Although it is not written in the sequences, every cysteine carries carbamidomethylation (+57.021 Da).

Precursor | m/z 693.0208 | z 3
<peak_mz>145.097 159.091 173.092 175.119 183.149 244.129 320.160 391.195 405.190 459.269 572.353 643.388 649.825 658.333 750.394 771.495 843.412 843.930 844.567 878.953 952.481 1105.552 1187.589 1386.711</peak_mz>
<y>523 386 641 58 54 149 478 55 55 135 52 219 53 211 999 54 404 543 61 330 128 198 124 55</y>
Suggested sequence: TAFAWLAQDDADKALAAAAR as its M+1 isotope - 0.90
Modified residues: none
Elemental formula: C92H142N26O29
Theoretical neutral mass: 2075.0436 Da
Explained intensity: 79%
Bonds covered: 12 of 19
Measured neutral mass: 2076.041 Da (M+1 peak)
Residues the ladder does not order: T1-A2, D9-D12
Assigned peaks:
y1: 175.12
y5: 459.27
y6: 572.35
y7: 643.39
y8: 771.50
y12: 1187.59
y13^2+: 658.33
y14: 1386.71
y15^2+: 750.39
y17^2+: 878.95
y18^2+: 952.48
b2: 173.09
b3: 320.16
b4: 391.20
y13-NH3^2+: 649.83
a2: 145.10
int. DK: 244.13
int. FAW: 405.19
W immonium: 159.09

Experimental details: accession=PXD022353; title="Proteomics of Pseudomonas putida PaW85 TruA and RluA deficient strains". The sample was sourced from Pseudomonas putida KT2440. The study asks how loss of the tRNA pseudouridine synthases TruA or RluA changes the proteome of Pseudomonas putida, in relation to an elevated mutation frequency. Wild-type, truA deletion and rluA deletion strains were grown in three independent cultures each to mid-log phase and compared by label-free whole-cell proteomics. Experimental condition: strain: PaW85 (KT2440 isogenic); material: whole cells; genotype: truA deletion; medium: M9 glucose + casamino acids; time: mid-log phase. Digested with trypsin. Spectra from LTQ Orbitrap XL.